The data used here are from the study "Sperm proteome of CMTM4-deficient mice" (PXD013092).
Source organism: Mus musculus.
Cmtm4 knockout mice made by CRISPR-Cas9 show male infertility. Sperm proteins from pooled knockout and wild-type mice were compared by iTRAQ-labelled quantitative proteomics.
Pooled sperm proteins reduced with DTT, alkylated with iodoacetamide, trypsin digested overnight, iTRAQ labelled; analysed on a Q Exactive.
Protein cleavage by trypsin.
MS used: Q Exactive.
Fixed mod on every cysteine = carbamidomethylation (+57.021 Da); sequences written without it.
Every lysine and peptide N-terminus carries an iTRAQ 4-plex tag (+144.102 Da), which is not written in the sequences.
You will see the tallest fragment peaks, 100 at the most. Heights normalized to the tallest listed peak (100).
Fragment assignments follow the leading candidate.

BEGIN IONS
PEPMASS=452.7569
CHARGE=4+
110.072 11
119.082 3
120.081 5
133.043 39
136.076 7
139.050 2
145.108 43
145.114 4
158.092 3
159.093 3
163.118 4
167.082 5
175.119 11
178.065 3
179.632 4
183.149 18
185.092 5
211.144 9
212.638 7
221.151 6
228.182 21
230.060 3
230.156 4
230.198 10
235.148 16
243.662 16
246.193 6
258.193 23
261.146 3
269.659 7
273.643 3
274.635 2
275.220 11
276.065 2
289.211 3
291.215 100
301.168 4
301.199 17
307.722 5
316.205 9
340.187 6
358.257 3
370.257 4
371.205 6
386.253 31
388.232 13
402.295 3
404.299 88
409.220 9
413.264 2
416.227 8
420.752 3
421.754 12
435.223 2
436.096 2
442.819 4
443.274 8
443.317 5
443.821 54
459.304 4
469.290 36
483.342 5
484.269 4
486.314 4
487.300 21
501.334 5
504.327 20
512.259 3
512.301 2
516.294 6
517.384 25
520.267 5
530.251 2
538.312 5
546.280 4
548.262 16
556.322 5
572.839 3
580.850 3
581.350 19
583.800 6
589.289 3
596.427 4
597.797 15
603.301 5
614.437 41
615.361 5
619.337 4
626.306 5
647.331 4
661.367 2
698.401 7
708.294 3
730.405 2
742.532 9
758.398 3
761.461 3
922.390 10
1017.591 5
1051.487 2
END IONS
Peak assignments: [(291.22, "y1"), (404.30, "y2"), (517.38, "y3"), (614.44, "y4"), (307.72, "y4++"), (443.82, "y5++"), (501.33, "y6++"), (581.35, "y7++"), (661.37, "y8++"), (258.19, "b1"), (386.25, "b2"), (487.30, "b3"), (647.33, "b4"), (922.39, "b6"), (597.80, "b7++"), (596.43, "y4-H2O"), (572.84, "y7-NH3++"), (469.29, "b3-H2O"), (589.29, "b7-NH3++"), (230.20, "a1"), (358.26, "a2"), (459.30, "a3"), (619.34, "a4"), (183.15, "internal PL-CO"), (211.14, "internal PL"), (276.07, "internal CD"), (370.26, "internal KP"), (388.23, "internal DK"), (436.10, "internal CCD"), (483.34, "internal KPL"), (548.26, "internal CDK"), (708.29, "internal CCDK"), (133.04, "imm(C(cam))"), (145.11, "whole tag")]
ID: LQTCCDKPLLK (99%)
PTMs: only the fixed ones; Formula: C70[13C]9H138N19[15N]3O21S2; Mass error: -4.2 ppm; Intensity explained: 63%; Backbone bonds with an ion: 10 of 10